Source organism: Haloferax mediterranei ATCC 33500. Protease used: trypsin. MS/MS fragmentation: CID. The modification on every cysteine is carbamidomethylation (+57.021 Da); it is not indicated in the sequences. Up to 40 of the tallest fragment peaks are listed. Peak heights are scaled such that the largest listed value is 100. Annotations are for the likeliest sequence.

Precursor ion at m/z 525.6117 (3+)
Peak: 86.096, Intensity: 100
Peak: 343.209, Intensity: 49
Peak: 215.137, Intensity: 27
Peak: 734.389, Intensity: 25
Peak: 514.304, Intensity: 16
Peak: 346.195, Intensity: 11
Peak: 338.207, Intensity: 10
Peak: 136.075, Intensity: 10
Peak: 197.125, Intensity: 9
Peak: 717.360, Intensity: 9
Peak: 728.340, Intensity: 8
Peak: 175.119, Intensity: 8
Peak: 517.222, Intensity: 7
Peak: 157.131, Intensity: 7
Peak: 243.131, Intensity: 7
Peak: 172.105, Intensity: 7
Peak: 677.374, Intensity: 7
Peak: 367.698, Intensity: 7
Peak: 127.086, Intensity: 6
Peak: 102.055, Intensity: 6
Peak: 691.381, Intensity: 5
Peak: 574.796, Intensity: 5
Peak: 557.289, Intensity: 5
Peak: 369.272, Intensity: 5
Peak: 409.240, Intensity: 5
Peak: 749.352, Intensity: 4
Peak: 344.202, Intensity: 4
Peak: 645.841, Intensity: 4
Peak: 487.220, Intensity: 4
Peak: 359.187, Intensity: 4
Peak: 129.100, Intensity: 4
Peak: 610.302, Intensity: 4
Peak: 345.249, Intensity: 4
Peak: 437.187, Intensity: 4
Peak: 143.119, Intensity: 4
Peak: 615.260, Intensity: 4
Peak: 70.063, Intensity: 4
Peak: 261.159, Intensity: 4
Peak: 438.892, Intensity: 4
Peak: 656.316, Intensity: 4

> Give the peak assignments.
  70.06 Imm-P
  86.10 Imm-L/I
  102.06 a(1)
  136.08 Imm-Y
  172.11 y(3) 2+
  175.12 y(1)
  215.14 a(2)
  243.13 b(2)
  338.21 b(3)-H2O
  343.21 y(3)
  359.19 y(6)-NH3 2+
  367.70 y(6) 2+
  409.24 b(4)-H2O
  514.30 y(4)
  574.80 y(10) 2+
  610.30 y(11) 2+
  656.32 b(12)-H2O 2+
  677.37 y(5)
  717.36 y(6)-NH3
  728.34 b(7)
  734.39 y(6)

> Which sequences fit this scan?
EILAEDGIGYK(+43.01)PAR, probability 0.90

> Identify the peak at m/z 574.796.
The ion y(10) 2+ accounts for m/z 574.796: the last 10 residues (EDGIGYKPAR), charge 2+.

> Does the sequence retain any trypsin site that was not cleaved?
Zero.